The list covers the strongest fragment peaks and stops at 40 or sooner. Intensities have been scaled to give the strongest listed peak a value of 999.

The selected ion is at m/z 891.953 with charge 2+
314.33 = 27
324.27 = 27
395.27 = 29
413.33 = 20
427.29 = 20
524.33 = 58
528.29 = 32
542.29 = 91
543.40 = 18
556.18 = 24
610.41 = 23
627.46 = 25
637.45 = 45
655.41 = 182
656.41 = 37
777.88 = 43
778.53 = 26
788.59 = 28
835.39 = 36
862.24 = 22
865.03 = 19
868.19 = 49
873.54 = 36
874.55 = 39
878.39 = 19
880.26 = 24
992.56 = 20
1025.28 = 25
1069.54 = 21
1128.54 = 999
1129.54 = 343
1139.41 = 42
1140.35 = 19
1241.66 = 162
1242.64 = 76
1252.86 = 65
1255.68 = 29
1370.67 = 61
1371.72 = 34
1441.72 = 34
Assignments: 528.29 -> y4, 788.59 -> y6 +FL, 1128.54 -> y9 +PDQ, 1241.66 -> y10 +I, 1370.67 -> y11 +E, 1441.72 -> y12 +A, 777.88 -> y13^2+ +L, 413.33 -> b4, 542.29 -> b5 +E, 655.41 -> b6 +I, 1255.68 -> b11, 324.27 -> b3-H2O, 395.27 -> b4-H2O, 524.33 -> b5-H2O, 637.45 -> b6-H2O, 314.33 -> a3, 627.46 -> a6, 543.40 -> b5 iso1, 656.41 -> b6 iso1, 1129.54 -> y9 iso1, 1242.64 -> y10 iso1, 1371.72 -> y11 iso1
Best candidate: EVLAEIPDQFLSYMK
Confidence: confident, 99%
Modifications: none
Elemental formula: C82H127N17O25S
Matched intensity: 82%
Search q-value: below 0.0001
Residues whose order the peaks leave open: E1-V2, P7-Q9, F10-L11, S12-K15

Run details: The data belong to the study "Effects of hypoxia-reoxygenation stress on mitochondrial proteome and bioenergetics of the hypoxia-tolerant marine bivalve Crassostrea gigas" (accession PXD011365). In terms of species, the sample is from Magallana gigas. Conditions of this sample: material: gill mitochondria; extract: phosphoprotein-enriched mitochondrial proteins. For digestion, trypsin was used. Fragment tolerance: 0.5 m/z.